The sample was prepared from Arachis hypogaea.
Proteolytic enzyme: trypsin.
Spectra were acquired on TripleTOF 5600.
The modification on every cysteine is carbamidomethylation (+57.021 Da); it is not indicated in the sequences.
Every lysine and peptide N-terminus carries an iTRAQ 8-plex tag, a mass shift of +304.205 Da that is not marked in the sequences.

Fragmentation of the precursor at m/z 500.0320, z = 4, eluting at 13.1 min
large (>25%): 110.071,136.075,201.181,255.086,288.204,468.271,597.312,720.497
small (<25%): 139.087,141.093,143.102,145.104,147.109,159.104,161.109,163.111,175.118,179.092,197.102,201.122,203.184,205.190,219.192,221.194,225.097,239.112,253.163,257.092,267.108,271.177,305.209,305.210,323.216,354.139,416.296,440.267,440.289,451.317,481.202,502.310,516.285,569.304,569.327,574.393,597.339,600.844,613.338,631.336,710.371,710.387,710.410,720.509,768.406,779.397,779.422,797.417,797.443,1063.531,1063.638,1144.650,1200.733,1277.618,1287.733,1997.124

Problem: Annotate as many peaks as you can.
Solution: 110.071: imm(H) | 468.271: b1 | 597.312: b2 | 136.075: imm(Y) | 305.210: cleaved tag | 451.317: y1 | 1277.618: b8 | 797.443: b4 | 1063.638: y6 | 481.202: int. HEVD | 779.422: b4-H2O | 1287.733: y8 | 354.139: int. SHE | 1997.124: prec | 440.289: a1 | 569.327: a2 | 710.410: b3 | 600.844: y7²⁺ | 1063.531: b6 | 1200.733: y7 | 720.509: y3 | 516.285: b10³⁺

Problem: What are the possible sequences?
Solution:
  YELSHEVDLRK - secure, 99%

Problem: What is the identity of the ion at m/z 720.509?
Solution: The peak at m/z 720.509 belongs to y3, i.e. the last 3 residues (LRK), charge 1+.

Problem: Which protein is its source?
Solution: Lectin (Ahy_B09g098987, A0A444XSL0), residues 213 to 223.

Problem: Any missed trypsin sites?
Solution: The sequence shows 1: after R10.

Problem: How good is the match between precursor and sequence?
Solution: Error in ppm: -10.7 (calculated m/z 500.0374).